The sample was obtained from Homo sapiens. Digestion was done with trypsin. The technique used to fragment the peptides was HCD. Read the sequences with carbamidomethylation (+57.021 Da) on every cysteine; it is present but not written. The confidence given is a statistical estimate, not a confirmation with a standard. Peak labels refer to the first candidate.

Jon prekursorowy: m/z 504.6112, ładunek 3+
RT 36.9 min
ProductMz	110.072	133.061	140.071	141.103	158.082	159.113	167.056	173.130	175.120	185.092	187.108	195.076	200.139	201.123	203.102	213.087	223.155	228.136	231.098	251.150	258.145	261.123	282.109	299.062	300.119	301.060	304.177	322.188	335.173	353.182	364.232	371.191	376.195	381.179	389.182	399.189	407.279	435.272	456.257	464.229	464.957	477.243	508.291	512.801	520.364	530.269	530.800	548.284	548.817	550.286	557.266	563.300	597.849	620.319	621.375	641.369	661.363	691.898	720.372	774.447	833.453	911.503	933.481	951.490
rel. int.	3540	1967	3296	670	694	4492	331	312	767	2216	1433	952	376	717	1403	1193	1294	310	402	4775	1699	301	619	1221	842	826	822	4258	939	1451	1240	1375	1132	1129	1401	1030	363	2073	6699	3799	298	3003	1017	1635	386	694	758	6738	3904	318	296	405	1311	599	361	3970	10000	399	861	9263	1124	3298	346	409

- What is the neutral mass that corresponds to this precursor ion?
  By the relation M = (m/z − 1.00728) × 3, M is 1510.812 Da.

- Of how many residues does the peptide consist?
  The peptide has 14 residues.

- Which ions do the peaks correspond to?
  175.120 y1; 376.195 y3; 477.243 y4; 548.284 y5; 661.363 y6; 774.447 y7; 911.503 y8; 456.257 y8 2+; 512.801 y9 2+; 597.849 y11 2+; 641.369 y12 2+; 691.898 y13 2+; 231.098 b2; 530.269 y5-H2O; 213.087 b2-H2O; 300.119 b3-H2O; 399.189 b4-H2O; 720.372 b7-H2O; 833.453 b8-H2O; 203.102 a2; 159.113 SV-CO internal; 187.108 SV internal; 223.155 LH-CO internal; 251.150 LH internal; 258.145 SVA internal; 322.188 ALH internal; 364.232 LHL internal; 435.272 ALHL internal; 110.072 immonium H

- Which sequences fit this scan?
  #1 ETSVALHLIATNSR [99%]

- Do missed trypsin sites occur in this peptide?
  No site was missed.

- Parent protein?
  E3 ubiquitin-protein ligase parkin (PRKN, O60260), residues 221 to 234.

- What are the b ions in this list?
  b2.

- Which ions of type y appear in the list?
  y1, y3, y4, y5, y6, y7, y8, y9, y11, y12 and y13.